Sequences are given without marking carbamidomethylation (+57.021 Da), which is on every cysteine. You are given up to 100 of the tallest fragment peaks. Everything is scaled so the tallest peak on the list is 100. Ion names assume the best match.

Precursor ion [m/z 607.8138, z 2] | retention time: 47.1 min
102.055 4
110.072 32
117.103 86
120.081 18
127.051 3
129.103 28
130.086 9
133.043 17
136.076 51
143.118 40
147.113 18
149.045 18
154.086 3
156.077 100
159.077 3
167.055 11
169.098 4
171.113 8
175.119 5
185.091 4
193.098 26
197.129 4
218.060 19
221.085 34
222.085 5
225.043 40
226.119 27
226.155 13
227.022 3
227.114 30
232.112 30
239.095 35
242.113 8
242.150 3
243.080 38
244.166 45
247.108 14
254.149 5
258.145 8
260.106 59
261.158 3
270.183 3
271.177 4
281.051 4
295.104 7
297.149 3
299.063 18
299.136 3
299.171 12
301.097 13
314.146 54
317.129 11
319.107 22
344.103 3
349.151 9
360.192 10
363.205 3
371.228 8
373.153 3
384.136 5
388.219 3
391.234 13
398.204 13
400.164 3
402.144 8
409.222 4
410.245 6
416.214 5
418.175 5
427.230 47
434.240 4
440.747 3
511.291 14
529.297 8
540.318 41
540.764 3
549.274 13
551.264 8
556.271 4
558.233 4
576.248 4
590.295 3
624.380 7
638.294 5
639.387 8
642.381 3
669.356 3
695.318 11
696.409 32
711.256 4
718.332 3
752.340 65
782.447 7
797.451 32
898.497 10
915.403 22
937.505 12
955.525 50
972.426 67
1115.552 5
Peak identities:
156.08  y1
260.11  b2
314.15  y3
955.53  y10
427.23  y4
540.32  y5
110.07  H immonium
696.41  y7
797.45  y8
227.11  y2
232.11  a2
319.11  int. CGT
133.04  C(cam) immonium
549.27  y11-18^2+
301.10  int. CGT-18
937.51  y10-18
317.13  b3
898.50  y9
371.23  int. TGVI
258.15  int. TGV
639.39  y6
1115.55  y11
418.18  b4
409.22  y4-18
576.25  b6
558.23  b6-18
270.18  int. GVI
440.75  y9-18^2+
400.16  b4-18
Possible peptides: {"VCGTTGVILSAH": "near certain"}
Modified residues: only the fixed ones
Chemical formula: C51H87N15O17S
Error: +0.4 ppm
Intensity explained: 40%
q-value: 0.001
Protein's organism: Clostridioides difficile
Neutral mass: 1213.613 Da
Specificity: one end was not made by the enzyme
Residues the ladder does not order: none

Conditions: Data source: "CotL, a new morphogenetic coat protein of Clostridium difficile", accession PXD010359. Taxonomy: Clostridioides difficile 630. The sample: strain: 630; material: spores; extract: total spore proteins, urea 8 M. The peptides come from proteins digested with trypsin. Instrument and fragmentation method: Q Exactive HF, HCD.